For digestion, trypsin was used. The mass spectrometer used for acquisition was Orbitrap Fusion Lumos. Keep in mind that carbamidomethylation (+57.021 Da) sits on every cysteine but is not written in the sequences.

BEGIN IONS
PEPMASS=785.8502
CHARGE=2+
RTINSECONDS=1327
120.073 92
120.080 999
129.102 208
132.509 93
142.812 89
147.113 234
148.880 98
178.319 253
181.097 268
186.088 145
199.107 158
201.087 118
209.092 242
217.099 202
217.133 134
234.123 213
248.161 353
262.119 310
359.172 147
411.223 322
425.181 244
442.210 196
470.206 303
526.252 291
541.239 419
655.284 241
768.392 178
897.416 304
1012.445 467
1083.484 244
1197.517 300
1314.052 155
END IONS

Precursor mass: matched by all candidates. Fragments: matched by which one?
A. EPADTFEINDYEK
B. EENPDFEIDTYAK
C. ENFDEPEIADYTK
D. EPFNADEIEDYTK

D, which is EPFNADEIEDYTK.

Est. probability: 99%
Marked peaks:
  120.080 immonium F
  129.102 y_1-H2O
  147.113 y_1
  186.088 int(NA)
  199.107 a_2
  209.092 b_2-H2O
  234.123 int(FN-CO)
  248.161 y_2
  262.119 int(FN)
  359.172 int(PFN)
  411.223 y_3
  470.206 b_4-H2O
  526.252 y_4
  541.239 b_5-H2O
  655.284 y_5
  897.416 y_7
  1012.445 y_8
  1083.484 y_9
  1197.517 y_10